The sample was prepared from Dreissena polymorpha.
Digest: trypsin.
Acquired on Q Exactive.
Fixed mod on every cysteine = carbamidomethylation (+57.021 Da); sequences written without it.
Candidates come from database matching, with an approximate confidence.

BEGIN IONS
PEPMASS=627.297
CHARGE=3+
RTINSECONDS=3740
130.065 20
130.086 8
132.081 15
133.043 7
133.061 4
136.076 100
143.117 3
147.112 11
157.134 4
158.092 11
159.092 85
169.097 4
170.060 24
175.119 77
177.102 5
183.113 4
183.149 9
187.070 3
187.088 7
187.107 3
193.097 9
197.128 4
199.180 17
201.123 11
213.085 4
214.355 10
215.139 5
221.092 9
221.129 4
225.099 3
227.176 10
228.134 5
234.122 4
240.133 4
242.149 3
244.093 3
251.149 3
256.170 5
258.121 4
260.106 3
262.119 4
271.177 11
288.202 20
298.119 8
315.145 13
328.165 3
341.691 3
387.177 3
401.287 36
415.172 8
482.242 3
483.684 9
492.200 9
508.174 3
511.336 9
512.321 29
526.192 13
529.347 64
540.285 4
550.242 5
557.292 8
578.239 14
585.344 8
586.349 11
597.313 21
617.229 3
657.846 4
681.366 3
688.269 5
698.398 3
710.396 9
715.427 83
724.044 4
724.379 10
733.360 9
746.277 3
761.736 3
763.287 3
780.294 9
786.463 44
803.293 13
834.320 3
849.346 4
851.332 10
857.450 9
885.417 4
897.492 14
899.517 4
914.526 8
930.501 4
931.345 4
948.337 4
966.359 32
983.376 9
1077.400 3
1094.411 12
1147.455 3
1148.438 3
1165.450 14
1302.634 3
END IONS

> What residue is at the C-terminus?
R, that is, arginine.

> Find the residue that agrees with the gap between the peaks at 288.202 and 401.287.
Taking the difference yields 113.085, in agreement with leucine or isoleucine (L/I), residue mass 113.084.

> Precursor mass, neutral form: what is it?
Neutral mass = 3 × (m/z − 1.00728) = 1878.869 Da.

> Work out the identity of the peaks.
175.119 y1 +R; 288.202 y2 +L; 401.287 y3 +L; 529.347 y4 +Q; 715.427 y5 +W; 786.463 y6 +A; 914.526 y7 +Q; 1302.634 y11; 221.092 b2 +YG; 578.239 b5 +GYH; 780.294 b7 +SD; 851.332 b8 +A; 966.359 b9 +D; 483.684 b9²⁺; 1094.411 b10 +Q; 1165.450 b11 +A; 158.092 y1-NH3; 271.177 y2-NH3; 511.336 y4-H2O; 512.321 y4-NH3; 698.398 y5-NH3; 897.492 y7-NH3; 260.106 b3-H2O; 948.337 b9-H2O; 1077.400 b10-NH3; 1147.455 b11-H2O; 1148.438 b11-NH3; 193.097 a2; 550.242 a5; 187.070 internal DA; 199.180 internal LL-CO; 225.099 internal HS; 227.176 internal LL; 242.149 internal QL; 244.093 internal DQ; 315.145 internal WQ; 415.172 internal GGYH; 136.076 imm. Y; 159.092 imm. W

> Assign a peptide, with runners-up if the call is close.
YGGYHSDADQAWQLLR
Confidence: firm, 98%
Close rivals: none close

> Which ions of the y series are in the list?
y1, y2, y3, y4, y5, y6, y7 and y11.

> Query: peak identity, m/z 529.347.
Assignment for m/z 529.347: y4, i.e. the last 4 residues (QLLR), charge 1+.

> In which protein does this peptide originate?
Alpha-N-acetylglucosaminidase (DPMN_036022, A0A9D4MBT2), residues 485 to 500.

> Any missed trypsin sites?
No site was missed.